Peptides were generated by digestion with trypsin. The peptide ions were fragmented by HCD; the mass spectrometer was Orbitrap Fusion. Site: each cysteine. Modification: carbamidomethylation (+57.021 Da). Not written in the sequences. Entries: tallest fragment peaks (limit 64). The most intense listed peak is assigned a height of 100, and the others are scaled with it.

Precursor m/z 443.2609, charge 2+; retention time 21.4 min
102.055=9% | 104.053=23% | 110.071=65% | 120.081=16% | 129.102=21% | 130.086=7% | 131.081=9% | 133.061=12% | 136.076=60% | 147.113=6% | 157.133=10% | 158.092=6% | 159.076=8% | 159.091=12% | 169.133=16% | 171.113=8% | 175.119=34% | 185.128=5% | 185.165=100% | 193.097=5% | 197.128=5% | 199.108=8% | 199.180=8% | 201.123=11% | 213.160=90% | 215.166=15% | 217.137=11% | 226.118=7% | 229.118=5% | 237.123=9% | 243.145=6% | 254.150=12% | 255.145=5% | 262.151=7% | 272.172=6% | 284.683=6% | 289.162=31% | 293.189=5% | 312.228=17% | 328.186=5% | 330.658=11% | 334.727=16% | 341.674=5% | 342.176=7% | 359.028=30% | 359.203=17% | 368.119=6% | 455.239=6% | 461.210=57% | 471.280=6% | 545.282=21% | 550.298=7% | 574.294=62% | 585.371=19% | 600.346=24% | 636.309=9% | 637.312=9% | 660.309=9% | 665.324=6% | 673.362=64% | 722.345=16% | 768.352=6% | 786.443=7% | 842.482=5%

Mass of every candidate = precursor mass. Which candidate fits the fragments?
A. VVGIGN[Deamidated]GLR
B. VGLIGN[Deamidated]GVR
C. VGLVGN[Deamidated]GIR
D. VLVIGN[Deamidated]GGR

D; VLVIGN[Deamidated]GGR.

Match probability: 0.98
Annotated peaks: 158.092 y_1-NH3, 171.113 IG internal, 175.119 y_1, 185.165 a_2, 213.160 b_2, 289.162 y_3, 312.228 b_3, 461.210 y_5, 574.294 y_6, 673.362 y_7, 786.443 y_8